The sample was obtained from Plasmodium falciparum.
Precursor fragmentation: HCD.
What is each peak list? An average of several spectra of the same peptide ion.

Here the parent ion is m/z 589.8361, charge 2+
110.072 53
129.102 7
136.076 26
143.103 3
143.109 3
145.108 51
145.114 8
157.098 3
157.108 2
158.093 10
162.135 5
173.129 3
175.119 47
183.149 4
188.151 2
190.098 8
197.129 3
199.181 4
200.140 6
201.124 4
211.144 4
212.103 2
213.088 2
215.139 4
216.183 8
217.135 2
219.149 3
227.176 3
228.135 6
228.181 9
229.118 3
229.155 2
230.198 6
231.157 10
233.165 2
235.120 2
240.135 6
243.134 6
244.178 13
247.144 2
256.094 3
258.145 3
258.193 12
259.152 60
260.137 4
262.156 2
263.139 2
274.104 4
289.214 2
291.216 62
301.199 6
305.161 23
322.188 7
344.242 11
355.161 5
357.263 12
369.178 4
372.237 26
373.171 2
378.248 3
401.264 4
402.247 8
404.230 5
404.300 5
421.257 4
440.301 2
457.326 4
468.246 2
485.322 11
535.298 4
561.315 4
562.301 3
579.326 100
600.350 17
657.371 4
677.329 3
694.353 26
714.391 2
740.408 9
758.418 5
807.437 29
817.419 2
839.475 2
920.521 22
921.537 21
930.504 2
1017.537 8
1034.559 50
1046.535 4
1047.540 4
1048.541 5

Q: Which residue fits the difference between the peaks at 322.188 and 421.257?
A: For a gap of 99.069, the match is valine (V), with residue mass 99.068.

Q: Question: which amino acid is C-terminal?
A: R = arginine.

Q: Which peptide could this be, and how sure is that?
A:
#1 [+144.1021]-NILDGTVFR (99%)

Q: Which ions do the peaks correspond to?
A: 175.12: y1+, 322.19: y2+, 421.26: y3+, 579.33: y5+, 694.35: y6+, 807.44: y7+, 920.52: y8+, 259.15: b1+, 372.24: b2+, 485.32: b3+, 600.35: b4+, 657.37: b5+, 758.42: b6+, 157.11: y1-H2O+, 158.09: y1-NH3+, 305.16: y2-NH3+, 561.32: y5-H2O+, 562.30: y5-NH3+, 677.33: y6-NH3+, 740.41: b6-H2O+, 839.48: b7-H2O+, 231.16: a1+, 344.24: a2+, 457.33: a3+, 173.13: internal-TV-CO, 199.18: internal-IL-CO, 201.12: internal-TV, 219.15: internal-VF-CO, 227.18: internal-IL, 229.12: internal-LD, 240.14: internal-GTV-H2O, 247.14: internal-VF, 256.09: internal-DGT-H2O, 258.15: internal-GTV, 274.10: internal-DGT, 373.17: internal-DGTV, 145.11: cleaved tag, 921.54: y8+ iso1